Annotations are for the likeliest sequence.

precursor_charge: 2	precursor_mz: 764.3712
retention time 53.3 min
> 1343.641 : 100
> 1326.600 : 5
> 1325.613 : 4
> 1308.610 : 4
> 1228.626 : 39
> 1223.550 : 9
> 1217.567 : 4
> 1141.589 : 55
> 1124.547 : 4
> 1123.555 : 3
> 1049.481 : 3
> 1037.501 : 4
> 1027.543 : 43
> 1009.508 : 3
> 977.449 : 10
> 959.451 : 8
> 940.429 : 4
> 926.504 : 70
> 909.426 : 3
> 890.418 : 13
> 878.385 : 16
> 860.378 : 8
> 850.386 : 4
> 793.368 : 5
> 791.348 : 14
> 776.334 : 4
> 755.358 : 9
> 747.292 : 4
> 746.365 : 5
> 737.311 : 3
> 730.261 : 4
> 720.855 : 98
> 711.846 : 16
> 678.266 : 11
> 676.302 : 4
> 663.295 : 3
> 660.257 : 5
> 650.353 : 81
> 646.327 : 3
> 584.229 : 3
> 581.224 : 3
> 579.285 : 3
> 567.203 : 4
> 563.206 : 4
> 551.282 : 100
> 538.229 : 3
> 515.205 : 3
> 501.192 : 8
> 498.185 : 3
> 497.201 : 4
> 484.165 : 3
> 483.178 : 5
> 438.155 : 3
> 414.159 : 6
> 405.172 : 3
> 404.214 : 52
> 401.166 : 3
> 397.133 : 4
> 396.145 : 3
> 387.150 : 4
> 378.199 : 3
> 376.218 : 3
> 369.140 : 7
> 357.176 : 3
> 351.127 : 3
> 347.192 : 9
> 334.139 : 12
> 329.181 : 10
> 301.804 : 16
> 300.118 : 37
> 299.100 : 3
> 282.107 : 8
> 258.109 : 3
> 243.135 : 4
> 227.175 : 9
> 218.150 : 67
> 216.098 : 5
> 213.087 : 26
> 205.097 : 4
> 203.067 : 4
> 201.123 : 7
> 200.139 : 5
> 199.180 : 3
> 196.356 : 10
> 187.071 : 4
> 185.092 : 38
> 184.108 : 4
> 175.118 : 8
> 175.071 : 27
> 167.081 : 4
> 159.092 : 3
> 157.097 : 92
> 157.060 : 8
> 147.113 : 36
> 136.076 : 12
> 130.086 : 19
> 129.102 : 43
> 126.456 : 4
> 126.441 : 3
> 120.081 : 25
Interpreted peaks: imm F at 120.081, y1-H2O at 129.102, y1-NH3 at 130.086, imm Y at 136.076, y1 at 147.113, a2 at 157.097, b2-H2O at 167.081, internal-N(deam)S-CO at 175.071, b2 at 185.092, internal-GE at 187.071, y2-H2O at 200.139, y2-NH3 at 201.123, internal-N(deam)S at 203.067, internal-FG at 205.097, internal-PN(deam) at 213.087, internal-NT at 216.098, y2 at 218.150, internal-GEA at 258.109, b3-H2O at 282.107, b3 at 300.118, y3-H2O at 329.181, internal-FGE at 334.139, y3 at 347.192, b4-H2O at 369.140, internal-TYI at 378.199, b4 at 387.150, y4 at 404.214, internal-PN(deam)SN at 414.159, b5-H2O at 483.178, b5-NH3 at 484.165, b5 at 501.192, y5 at 551.282, b6-H2O at 584.229, y6 at 650.353, y13-H2O++ at 711.846, y13++ at 720.855, b7-H2O at 747.292, precursor-H2O++ at 755.358, b8-H2O at 860.378, b8 at 878.385, y8 at 926.504, b9-H2O at 959.451, b9 at 977.449, y9 at 1027.543, b10 at 1124.547, y10 at 1141.589, y11 at 1228.626, y12-H2O at 1325.613, y12-NH3 at 1326.600, y12 at 1343.641
Matches: {"SPN(deam)SNTYIVFGEAK": "99%"}
PTMs: deamidation on N3; Backbone bonds with an ion: 12 of 13; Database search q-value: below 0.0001; Measured neutral mass: 1526.728 Da

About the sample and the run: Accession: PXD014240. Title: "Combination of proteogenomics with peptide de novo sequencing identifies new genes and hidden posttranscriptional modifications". The sample was taken from Sordaria macrospora. Proteogenomics study refining the genome annotation of the model fungus Sordaria macrospora by combining database searches, six-frame translation and de novo peptide sequencing. Wild-type mycelium was grown in different media (BMM, CM, SWG) and for different times (2 to 7 days) to cover developmental and physiological states, including detection of A-to-I RNA editing events. The sample: strain: R19027 (wild type); genotype: wild type; genome: PRJNA391581; material: mycelium; time: 7 days; medium: BMM liquid medium; method: trypsin digestion, pH 8. Proteins were digested with trypsin.